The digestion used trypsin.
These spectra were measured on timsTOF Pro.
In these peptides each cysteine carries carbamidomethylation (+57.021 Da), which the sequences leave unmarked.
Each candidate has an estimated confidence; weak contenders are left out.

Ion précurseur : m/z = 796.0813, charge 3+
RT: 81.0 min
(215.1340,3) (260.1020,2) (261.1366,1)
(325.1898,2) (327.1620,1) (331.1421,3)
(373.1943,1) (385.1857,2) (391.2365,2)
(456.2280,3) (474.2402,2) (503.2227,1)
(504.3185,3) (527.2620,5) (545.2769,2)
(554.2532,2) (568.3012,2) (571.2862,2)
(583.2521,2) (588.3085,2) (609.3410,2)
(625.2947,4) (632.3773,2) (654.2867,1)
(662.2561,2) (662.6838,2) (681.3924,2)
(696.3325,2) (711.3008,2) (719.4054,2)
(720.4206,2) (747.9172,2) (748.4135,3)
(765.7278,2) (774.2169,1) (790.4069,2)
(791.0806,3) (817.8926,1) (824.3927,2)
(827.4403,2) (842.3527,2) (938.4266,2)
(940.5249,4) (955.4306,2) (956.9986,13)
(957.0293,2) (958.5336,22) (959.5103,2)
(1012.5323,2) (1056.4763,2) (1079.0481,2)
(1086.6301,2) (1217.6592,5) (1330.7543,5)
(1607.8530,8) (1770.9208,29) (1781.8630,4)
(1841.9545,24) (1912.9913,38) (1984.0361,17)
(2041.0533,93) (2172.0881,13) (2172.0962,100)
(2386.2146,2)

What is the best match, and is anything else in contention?
TLMGAAAYNYIMKPAASGALIMK [confident]

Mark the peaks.
391.2365 y3; 504.3185 y4; 632.3773 y6; 719.4054 y7; 958.5336 y10; 1086.6301 y11; 1217.6592 y12; 609.3410 y12++; 1330.7543 y13; 1607.8530 y15; 1770.9208 y16; 1841.9545 y17; 1912.9913 y18; 956.9986 y18++; 1984.0361 y19; 2041.0533 y20; 2172.0962 y21; 474.2402 b5; 545.2769 b6; 1056.4763 b10; 940.5249 y10-H2O; 385.1857 b4-H2O; 456.2280 b5-H2O; 527.2620 b6-H2O; 790.4069 prec-NH3+++; 2386.2146 prec; 327.1620 internal-PAAS; 331.1421 internal-MGAA

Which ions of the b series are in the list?
b5, b6 and b10.

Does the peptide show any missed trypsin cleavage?
No.